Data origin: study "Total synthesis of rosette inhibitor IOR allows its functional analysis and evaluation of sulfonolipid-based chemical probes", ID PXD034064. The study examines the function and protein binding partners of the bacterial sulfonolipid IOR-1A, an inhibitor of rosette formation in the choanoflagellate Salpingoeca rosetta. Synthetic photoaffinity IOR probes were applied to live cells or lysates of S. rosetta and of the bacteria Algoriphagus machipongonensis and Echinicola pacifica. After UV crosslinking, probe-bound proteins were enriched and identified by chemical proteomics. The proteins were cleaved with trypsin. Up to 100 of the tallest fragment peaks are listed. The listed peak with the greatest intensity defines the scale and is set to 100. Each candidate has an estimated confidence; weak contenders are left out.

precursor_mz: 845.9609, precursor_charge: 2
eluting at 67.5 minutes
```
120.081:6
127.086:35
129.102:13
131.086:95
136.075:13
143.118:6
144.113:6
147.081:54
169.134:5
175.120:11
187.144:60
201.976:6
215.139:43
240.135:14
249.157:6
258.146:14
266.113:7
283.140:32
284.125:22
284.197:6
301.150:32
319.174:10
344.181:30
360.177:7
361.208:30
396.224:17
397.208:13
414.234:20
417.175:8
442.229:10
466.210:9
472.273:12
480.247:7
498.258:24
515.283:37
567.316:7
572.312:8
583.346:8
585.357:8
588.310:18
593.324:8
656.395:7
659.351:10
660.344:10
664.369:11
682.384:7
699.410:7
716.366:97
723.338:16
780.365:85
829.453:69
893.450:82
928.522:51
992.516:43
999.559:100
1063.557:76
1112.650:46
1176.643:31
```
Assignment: TIEK[Carbamyl]IAVLGSGIM[Oxidation]GSR, 0.90
Molecular formula: C71H127N21O24S; Monoisotopic mass: 1689.9084 Da; Backbone bonds with an ion: 12 of 15; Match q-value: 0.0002; Source protein: 3-hydroxyacyl-CoA dehydrogenase (GCM10007049_11080, A0A918PRJ7); Organism: Echinicola pacifica; Residues whose order the peaks leave open: T1-I2, S10-G11, G14-S15
Annotation: y1 at 175.120, y3 at 319.174, y4 at 466.210, y7 at 723.338, y8 at 780.365, y9 at 893.450, y10 at 992.516, y11 at 1063.557, y12 at 1176.643, b2 at 215.139, b3 at 344.181, b4 at 515.283, b6 at 699.410, b11 at 1112.650, y6-CH4SO at 572.312, y7-CH4SO at 659.351, y8-CH4SO at 716.366, y9-CH4SO at 829.453, y10-CH4SO at 928.522, y11-CH4SO at 999.559, b4-NH3 at 498.258, b6-NH3 at 682.384, a2 at 187.144, int. LGS-H2O at 240.135, int. LGS at 258.146, int. EK[Carbamyl]-H2O at 283.140, int. IAV at 284.197, int. EK[Carbamyl] at 301.150, int. IEK[Carbamyl]-H2O at 396.224, int. IEK[Carbamyl] at 414.234